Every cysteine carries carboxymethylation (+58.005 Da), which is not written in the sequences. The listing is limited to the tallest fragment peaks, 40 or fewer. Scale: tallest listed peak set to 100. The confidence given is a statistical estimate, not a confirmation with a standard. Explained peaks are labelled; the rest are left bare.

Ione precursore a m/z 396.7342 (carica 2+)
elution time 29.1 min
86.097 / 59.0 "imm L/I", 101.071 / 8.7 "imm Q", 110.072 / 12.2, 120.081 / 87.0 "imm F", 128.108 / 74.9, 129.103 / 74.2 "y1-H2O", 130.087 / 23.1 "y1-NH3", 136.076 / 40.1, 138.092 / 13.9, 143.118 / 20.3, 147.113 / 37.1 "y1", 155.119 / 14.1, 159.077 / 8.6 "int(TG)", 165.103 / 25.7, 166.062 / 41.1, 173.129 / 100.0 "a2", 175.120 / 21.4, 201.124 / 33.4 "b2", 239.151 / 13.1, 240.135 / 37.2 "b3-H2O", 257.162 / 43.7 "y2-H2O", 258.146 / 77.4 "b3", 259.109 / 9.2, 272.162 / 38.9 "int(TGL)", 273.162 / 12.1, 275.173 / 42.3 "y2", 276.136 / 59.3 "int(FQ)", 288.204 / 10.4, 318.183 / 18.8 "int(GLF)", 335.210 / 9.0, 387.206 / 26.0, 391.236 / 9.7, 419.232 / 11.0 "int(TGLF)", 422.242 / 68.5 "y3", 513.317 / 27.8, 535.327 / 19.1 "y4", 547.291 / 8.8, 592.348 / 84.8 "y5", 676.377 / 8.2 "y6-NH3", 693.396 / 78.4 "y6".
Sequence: VTGLFQK (99%)
Molecular formula: C37H61N9O10
Calculated monoisotopic mass: 791.4541 Da
Cleavages seen: 6 of 6
Measured neutral mass: 791.454 Da

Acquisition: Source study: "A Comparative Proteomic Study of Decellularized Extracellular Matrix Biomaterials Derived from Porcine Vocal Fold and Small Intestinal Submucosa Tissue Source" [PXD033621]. Origin (species): Sus scrofa. The study compares the proteomes of decellularized extracellular matrix (dECM) biomaterials from two porcine tissue sources. Native vocal fold tissue, vocal fold dECM, and a commercial small intestinal submucosa dECM were each analysed in six runs. Conditions of this sample: material: vocal fold; treatment: decellularized. For digestion, trypsin was used. Run on Orbitrap Fusion.